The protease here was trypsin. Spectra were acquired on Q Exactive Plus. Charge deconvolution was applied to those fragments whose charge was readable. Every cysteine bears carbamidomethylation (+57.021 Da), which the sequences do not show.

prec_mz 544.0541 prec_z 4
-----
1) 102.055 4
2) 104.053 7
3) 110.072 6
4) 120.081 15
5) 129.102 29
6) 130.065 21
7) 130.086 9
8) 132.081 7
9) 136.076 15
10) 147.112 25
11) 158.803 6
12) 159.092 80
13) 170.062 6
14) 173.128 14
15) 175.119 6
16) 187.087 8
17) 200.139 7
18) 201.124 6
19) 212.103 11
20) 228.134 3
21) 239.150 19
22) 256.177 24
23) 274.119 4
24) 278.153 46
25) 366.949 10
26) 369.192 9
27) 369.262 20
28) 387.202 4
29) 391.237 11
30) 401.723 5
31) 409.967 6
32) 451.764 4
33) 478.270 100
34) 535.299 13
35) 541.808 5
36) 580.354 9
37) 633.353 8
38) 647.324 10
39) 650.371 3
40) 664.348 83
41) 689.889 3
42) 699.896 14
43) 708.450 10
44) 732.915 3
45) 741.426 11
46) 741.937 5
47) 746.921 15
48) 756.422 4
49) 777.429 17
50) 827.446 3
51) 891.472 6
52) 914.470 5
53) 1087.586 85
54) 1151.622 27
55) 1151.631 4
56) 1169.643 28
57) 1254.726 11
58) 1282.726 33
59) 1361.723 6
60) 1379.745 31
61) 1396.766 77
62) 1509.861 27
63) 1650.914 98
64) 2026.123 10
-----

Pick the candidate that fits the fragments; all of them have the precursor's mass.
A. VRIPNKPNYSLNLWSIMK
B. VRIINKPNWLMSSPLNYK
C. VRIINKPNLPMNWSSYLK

VRIPNKPNYSLNLWSIMK, listed as A. The b and y ions that match come to 16 for A, 3 for B and 3 for C.

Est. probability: 0.99
Peak annotations:
* 104.053 = immonium M
* 120.081 = b2-NH3(2+)
* 129.102 = y1-H2O
* 130.086 = y1-NH3
* 136.076 = immonium Y
* 147.112 = y1
* 159.092 = immonium W
* 173.128 = int SL-CO
* 200.139 = int LN-CO
* 201.124 = int SL
* 212.103 = int PN
* 228.134 = int LN
* 239.150 = b2-NH3
* 256.177 = b2
* 274.119 = int WS
* 278.153 = y2
* 369.192 = int LWS-H2O
* 369.262 = b3
* 387.202 = int LWS
* 391.237 = y3
* 451.764 = b8-NH3(2+)
* 478.270 = y4
* 541.808 = b9(2+)
* 580.354 = b5
* 633.353 = b11-NH3(2+)
* 647.324 = y5-NH3
* 664.348 = y5
* 689.889 = b12-H2O(2+)
* 708.450 = b6
* 746.921 = b13-NH3(2+)
* 777.429 = y6
* 891.472 = y7
* 1151.631 = b10-H2O
* 1169.643 = b10
* 1254.726 = a11
* 1282.726 = b11
* 1379.745 = b12-NH3
* 1396.766 = b12
* 1509.861 = b13